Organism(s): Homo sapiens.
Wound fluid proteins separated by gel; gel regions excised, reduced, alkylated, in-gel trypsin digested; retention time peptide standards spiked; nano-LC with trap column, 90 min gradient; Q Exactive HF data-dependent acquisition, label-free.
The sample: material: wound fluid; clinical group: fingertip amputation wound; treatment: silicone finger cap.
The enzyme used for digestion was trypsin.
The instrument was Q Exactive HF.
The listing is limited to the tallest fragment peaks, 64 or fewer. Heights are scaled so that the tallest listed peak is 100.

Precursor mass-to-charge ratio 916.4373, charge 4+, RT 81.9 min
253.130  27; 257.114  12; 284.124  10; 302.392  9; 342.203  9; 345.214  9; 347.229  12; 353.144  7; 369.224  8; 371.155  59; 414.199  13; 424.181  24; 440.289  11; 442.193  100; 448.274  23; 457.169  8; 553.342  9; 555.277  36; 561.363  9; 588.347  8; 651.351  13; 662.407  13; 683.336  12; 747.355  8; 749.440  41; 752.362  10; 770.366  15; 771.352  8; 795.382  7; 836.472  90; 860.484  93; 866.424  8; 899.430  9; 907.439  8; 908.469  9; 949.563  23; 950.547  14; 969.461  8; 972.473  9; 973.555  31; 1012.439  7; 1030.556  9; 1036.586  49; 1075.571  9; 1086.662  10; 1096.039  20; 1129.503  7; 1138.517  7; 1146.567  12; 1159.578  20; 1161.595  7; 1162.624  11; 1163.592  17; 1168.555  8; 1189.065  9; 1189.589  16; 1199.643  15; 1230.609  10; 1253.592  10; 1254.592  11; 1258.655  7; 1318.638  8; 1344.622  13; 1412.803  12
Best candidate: no confident match